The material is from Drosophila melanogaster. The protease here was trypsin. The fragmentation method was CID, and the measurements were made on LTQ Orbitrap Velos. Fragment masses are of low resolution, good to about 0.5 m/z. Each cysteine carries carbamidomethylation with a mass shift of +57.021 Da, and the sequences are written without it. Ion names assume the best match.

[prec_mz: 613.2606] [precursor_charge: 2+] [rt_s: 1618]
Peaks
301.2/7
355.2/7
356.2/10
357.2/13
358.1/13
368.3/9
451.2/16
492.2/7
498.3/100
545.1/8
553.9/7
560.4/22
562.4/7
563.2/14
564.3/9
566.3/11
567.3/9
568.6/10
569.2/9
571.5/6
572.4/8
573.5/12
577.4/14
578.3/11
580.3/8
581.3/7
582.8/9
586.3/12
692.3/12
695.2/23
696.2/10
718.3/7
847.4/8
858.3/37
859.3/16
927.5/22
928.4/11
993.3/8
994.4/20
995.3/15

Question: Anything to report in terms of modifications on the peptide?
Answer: No modification to report.

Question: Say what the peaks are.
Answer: {"451.2": "y(3)+", "566.3": "y(4)+", "695.2": "y(5)+", "858.3": "y(6)+", "498.3": "y(7)++", "368.3": "b(3)+", "553.9": "y(8)-H2O++", "696.2": "y(5)+ M+1", "859.3": "y(6)+ M+1"}

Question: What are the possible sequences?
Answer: {"TEHYEDFER": 0.99}